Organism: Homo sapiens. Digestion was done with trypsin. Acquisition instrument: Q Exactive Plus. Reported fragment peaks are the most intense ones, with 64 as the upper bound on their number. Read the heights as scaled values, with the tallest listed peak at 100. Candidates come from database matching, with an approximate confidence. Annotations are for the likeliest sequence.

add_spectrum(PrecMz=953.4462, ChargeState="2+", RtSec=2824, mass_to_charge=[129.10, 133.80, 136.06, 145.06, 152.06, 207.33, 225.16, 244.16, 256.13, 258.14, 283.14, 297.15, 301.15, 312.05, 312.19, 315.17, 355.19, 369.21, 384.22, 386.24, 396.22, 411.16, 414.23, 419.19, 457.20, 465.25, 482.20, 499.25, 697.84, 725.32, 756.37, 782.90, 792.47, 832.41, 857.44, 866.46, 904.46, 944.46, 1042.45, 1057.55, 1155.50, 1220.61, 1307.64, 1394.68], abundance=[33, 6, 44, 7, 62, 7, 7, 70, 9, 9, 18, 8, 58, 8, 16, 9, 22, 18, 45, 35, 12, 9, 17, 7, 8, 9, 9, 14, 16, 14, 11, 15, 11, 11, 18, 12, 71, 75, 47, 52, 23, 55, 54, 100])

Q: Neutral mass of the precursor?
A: The calculation (m/z − 1.00728) × 2 returns 1904.878 Da.

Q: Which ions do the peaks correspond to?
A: y1-H2O = 129.10; b2 = 145.06; y2 = 244.16; b4-H2O = 283.14; b4 = 301.15; internal KDA = 315.17; y4-H3PO4 = 384.22; a5 = 386.24; b5-H2O = 396.22; y3 = 411.16; b5 = 414.23; y4 = 482.20; y5-H3PO4 = 499.25; y13-H3PO4²⁺ = 697.84; y6 = 725.32; y15-H3PO4²⁺ = 782.90; y8-H3PO4 = 857.44; parent-H3PO4²⁺ = 904.46; y9 = 1042.45; y10-H3PO4 = 1057.55; y11-H3PO4 = 1220.61; y12-H3PO4 = 1307.64; y13-H3PO4 = 1394.68

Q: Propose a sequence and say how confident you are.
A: SGVGLSSYLSTEKDAS(ph)PK
Estimated confidence: high